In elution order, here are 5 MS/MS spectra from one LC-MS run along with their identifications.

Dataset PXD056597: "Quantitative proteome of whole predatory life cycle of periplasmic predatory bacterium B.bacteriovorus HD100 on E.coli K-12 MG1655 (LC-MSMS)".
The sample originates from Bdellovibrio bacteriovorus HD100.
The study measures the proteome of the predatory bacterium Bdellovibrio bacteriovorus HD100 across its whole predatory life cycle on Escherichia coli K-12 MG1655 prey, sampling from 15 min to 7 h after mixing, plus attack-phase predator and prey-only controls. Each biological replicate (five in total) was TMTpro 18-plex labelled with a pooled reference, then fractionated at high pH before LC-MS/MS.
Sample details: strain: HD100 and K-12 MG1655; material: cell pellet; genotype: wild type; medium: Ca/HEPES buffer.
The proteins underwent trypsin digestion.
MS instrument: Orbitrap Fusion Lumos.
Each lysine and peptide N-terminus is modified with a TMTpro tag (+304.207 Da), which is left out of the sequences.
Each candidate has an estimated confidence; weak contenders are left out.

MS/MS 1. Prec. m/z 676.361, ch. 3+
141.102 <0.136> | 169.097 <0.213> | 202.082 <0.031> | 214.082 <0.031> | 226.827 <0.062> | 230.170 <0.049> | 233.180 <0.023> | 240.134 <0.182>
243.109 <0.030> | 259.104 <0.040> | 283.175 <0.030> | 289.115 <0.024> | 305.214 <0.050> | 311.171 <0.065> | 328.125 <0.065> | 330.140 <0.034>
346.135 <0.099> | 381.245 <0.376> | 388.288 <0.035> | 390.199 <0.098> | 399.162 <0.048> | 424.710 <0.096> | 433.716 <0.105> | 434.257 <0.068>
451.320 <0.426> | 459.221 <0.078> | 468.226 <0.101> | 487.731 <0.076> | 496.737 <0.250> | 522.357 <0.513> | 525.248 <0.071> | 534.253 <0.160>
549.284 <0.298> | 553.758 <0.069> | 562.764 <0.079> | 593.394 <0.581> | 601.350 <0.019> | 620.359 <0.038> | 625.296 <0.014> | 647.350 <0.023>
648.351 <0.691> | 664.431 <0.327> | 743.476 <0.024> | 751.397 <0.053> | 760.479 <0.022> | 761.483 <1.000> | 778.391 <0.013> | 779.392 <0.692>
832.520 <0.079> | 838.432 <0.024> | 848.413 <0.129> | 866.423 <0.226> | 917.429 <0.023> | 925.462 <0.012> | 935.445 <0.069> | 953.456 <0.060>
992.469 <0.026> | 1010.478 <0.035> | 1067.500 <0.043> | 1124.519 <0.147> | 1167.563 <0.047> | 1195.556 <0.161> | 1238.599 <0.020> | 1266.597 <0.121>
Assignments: 761.483 -> y5; 779.392 -> b4; 648.351 -> b3; 593.394 -> y3; 522.357 -> y2; 451.320 -> y1; 381.245 -> y5++; 664.431 -> y4; 549.284 -> b2; 866.423 -> b5; 169.097 -> AP internal; 240.134 -> AAP internal; 1195.556 -> b10; 1124.519 -> b9; 141.102 -> AP-CO internal; 848.413 -> b5-H2O; 1266.597 -> b11; 832.520 -> y6; 935.445 -> b6-H2O; 434.257 -> b1; 311.171 -> AAPA internal; 953.456 -> b6; 751.397 -> a4; 305.214 -> cleaved tag; 1167.563 -> a10; 1067.500 -> b8; 259.104 -> SGGG internal; 620.359 -> a3; 1010.478 -> b7; 202.082 -> SGG internal; 243.109 -> GGGA internal; 992.469 -> b7-H2O; 838.432 -> a5; 289.115 -> SSGG internal; 1238.599 -> a11; 925.462 -> a6
Proposed sequence: EDVMSSGGGAAPAAAK
Certainty: 0.99
Close rivals: nothing close
Share of listed intensity explained: 80%

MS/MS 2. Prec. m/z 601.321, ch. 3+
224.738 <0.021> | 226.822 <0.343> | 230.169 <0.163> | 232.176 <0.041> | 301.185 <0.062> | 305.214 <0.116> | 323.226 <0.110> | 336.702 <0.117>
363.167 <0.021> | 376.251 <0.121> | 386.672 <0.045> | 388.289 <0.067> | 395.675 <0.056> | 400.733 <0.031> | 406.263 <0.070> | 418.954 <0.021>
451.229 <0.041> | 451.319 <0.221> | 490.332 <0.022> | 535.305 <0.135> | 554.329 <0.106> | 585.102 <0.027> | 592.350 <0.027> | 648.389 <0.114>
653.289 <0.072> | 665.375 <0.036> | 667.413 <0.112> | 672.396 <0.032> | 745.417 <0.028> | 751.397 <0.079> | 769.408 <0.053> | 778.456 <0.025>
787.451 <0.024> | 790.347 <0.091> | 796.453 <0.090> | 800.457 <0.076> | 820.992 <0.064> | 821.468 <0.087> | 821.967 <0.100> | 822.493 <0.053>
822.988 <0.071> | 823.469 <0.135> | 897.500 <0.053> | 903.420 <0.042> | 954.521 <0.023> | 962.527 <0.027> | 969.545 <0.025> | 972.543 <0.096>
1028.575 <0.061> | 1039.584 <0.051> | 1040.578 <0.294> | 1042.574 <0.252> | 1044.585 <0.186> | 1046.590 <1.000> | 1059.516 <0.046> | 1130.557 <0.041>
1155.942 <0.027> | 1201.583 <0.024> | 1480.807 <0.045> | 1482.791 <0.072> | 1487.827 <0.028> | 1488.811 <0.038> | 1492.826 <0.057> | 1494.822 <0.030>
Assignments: 376.251 -> b1; 305.214 -> cleaved tag; 790.347 -> y6; 800.457 -> b6; 653.289 -> y5; 395.675 -> y6++; 1059.516 -> y9; 386.672 -> y6-H2O++; 451.229 -> y3; 1130.557 -> y10; 672.396 -> b4; 1201.583 -> y11
Proposed sequence: APQAAGVIHSDFER
Certainty: 0.90
Close rivals: nothing close
Share of listed intensity explained: 13%

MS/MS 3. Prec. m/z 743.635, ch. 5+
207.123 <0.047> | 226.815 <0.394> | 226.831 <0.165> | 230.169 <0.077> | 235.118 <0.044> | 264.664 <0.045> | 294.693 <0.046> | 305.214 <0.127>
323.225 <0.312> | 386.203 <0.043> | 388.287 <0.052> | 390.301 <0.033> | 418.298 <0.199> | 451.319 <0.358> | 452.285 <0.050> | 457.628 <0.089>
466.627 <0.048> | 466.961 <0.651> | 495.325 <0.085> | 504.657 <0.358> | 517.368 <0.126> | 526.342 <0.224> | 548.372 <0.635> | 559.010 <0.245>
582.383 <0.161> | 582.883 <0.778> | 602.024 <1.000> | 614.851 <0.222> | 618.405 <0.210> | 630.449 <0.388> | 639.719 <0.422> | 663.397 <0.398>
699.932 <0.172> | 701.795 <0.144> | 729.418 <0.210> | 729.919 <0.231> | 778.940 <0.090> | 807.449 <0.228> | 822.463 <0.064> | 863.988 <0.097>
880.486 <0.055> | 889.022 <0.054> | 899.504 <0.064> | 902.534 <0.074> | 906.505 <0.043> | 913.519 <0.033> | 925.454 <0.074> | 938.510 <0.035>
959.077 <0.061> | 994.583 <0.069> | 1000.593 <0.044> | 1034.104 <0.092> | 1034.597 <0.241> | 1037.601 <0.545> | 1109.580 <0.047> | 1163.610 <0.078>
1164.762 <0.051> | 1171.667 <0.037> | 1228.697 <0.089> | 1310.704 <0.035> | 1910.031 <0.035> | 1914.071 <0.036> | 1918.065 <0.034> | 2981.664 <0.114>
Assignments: 602.024 -> b10+++; 582.883 -> b5++; 466.961 -> b7+++; 548.372 -> y2; 639.719 -> b11+++; 663.397 -> b12+++; 451.319 -> y1; 504.657 -> b8+++; 559.010 -> b9+++; 807.449 -> y14++; 526.342 -> b4++; 614.851 -> y9++; 699.932 -> b7++; 305.214 -> cleaved tag; 863.988 -> y15++; 778.940 -> y13++; 1228.697 -> y9; 902.534 -> b10++; 899.504 -> y16++; 959.077 -> b11++; 1164.762 -> b5; 207.123 -> PH-CO internal; 235.118 -> PH internal; 386.203 -> TGLN internal; 1171.667 -> y8
Proposed sequence: VKNTLPHLYELALGGTAVGTGLNTHPK
Certainty: 0.99
Close rivals: nothing close
Share of listed intensity explained: 58%

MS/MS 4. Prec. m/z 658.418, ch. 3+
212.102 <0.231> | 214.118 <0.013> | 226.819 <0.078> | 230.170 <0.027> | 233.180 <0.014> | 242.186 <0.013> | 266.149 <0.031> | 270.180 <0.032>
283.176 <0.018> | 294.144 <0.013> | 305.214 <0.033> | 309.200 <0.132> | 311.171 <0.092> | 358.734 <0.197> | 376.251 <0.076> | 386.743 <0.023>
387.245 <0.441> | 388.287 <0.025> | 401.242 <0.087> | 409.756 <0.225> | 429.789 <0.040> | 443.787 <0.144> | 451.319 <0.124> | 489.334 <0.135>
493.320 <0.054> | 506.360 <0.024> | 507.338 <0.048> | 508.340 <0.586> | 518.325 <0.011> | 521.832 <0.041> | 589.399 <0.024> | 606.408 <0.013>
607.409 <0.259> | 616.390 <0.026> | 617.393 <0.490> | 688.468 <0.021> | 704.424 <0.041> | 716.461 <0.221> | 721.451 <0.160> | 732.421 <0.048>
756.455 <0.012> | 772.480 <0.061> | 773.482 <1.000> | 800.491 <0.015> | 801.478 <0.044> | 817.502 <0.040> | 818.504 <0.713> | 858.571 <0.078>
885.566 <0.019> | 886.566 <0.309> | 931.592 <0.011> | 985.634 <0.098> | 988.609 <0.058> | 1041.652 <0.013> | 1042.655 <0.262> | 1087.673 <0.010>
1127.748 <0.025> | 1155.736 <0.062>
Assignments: 773.482 -> b5; 818.504 -> y5; 508.340 -> y2; 617.393 -> b3; 886.566 -> b6; 1042.655 -> b8; 607.409 -> y3; 212.102 -> PN internal; 409.756 -> y5++; 716.461 -> b4; 721.451 -> y4; 489.334 -> b2; 451.319 -> y1; 985.634 -> b7; 311.171 -> PNV internal; 401.242 -> y5-NH3++; 858.571 -> a6; 376.251 -> b1; 1155.736 -> b9; 988.609 -> y7; 801.478 -> y5-NH3; 704.424 -> y4-NH3; 305.214 -> cleaved tag; 270.180 -> VGI internal; 1127.748 -> a9; 589.399 -> a3; 688.468 -> a4; 214.118 -> NV internal; 756.455 -> b5-NH3; 931.592 -> y6; 1087.673 -> y8
Proposed sequence: ALQVGIVGLPNVGK
Certainty: 0.99
Close rivals: nothing close
Share of listed intensity explained: 77%

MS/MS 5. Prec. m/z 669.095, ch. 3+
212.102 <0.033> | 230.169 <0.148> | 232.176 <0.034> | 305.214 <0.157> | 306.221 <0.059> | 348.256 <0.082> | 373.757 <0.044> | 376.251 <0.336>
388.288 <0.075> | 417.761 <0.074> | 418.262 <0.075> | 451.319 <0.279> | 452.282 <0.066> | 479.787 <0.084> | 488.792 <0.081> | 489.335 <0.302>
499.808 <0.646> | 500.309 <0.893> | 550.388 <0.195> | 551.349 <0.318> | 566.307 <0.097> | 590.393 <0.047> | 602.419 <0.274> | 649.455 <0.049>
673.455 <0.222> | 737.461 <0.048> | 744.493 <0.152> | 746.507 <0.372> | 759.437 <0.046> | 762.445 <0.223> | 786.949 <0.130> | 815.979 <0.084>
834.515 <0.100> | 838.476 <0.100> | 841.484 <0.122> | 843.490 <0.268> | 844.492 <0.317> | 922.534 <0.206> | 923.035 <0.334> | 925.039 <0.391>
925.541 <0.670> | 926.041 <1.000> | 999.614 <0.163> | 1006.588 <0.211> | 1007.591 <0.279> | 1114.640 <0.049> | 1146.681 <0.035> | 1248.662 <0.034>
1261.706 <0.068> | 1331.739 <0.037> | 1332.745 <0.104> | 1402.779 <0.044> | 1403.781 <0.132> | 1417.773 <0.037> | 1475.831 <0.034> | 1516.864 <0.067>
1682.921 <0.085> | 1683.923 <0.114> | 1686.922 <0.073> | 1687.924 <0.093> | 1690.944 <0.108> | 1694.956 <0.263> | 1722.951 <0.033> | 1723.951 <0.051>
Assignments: 746.507 -> y4; 551.349 -> b2; 451.319 -> y1; 762.445 -> b4; 550.388 -> y2; 305.214 -> cleaved tag; 452.282 -> b1; 649.455 -> y3; 373.757 -> y4++; 1146.681 -> b8
Proposed sequence: FVPNITIGIPVVK
Certainty: 0.90
Close rivals: nothing close
Share of listed intensity explained: 15%
Probable second peptide in the scan: ALLAAFDFPFRK, 3+, precursor 668.74. Ions: 489.335 -> b2; 602.419 -> b3; 673.455 -> b4; 744.493 -> b5; 1006.588 -> b7; 1331.739 -> y8; 1402.779 -> y9